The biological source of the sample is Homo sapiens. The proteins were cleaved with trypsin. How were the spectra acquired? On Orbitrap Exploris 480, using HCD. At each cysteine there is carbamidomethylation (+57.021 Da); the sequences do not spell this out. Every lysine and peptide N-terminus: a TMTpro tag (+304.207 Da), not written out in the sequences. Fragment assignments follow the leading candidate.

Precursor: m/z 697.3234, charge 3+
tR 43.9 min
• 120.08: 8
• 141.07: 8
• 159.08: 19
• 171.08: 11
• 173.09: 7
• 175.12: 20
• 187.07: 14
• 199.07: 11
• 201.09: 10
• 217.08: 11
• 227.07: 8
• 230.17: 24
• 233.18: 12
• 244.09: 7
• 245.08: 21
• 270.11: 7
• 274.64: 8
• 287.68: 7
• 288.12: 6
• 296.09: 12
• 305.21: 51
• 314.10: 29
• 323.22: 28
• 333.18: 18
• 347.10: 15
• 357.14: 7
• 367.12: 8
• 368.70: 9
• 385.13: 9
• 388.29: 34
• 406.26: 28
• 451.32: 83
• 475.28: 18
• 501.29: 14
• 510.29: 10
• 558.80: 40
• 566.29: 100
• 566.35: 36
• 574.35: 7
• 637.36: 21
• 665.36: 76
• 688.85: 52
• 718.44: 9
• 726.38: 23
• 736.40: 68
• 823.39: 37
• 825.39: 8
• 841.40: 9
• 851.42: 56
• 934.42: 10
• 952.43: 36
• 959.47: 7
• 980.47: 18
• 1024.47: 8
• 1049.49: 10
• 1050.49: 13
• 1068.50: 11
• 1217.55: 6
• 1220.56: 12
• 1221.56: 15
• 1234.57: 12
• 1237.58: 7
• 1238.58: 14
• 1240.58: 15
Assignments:
* 451.32 = y1 +K
* 566.35 = y2 +D
* 726.38 = y3 +C
* 823.39 = y4 +N[Ammonia-loss]
* 952.43 = y5 +E
* 406.26 = b1 +T
* 566.29 = b2 +C
* 665.36 = b3 +V
* 736.40 = b4 +A
* 851.42 = b5 +D
* 980.47 = b6 +E
* 934.42 = y5-H2O
* 1049.49 = b7-H2O
* 637.36 = a3
* 141.07 = int. SA-H2O
* 159.08 = int. SA
* 173.09 = int. AE-CO
* 187.07 = int. AD
* 199.07 = int. EN[Ammonia-loss]-CO
* 201.09 = int. AE
* 217.08 = int. ES
* 227.07 = int. EN[Ammonia-loss]
* 245.08 = int. DE
* 270.11 = int. ESA-H2O
* 288.12 = int. ESA
* 385.13 = int. SAEN[Ammonia-loss]
* 305.21 = cleaved tag
* 1050.49 = b7-H2O isotope
ID: TCVADESAEN[Ammonia-loss]CDK (confidence 0.75)